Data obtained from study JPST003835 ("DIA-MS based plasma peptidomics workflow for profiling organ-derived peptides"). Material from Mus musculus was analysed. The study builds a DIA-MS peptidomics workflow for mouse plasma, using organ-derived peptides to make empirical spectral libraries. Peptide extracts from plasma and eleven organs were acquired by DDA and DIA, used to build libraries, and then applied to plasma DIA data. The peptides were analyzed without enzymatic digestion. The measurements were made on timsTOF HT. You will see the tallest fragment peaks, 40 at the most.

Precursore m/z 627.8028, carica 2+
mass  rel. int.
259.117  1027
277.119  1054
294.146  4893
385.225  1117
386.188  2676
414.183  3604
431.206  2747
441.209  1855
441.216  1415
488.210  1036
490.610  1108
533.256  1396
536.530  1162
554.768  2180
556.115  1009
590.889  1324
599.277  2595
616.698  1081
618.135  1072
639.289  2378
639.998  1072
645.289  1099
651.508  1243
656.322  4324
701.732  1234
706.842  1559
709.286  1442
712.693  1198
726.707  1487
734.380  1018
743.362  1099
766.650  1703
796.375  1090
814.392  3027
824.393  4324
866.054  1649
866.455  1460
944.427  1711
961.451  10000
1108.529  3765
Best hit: GKMNPQSAFFQ, 99%
Modifications: none
Intensity explained: 57%
Bonds covered: 5 of 10
From protein: Sterol carrier protein 2 (Scp2, P32020)
Residues: 510-520
Taxon: Mus musculus
Observed mass: 1253.591 Da
Stretches of unproven order: G1-N4, P5-Q6, S7-A8
Interpreted peaks:
m/z 277.119: y2-NH3+
m/z 294.146: y2+
m/z 414.183: b4-NH3+
m/z 431.206: b4+
m/z 441.216: y3+
m/z 554.768: b10++
m/z 639.289: b6-NH3+
m/z 656.322: b6+
m/z 796.375: b8-H2O+
m/z 814.392: b8+
m/z 824.393: y7+
m/z 944.427: b9-NH3+
m/z 961.451: b9+
m/z 1108.529: b10+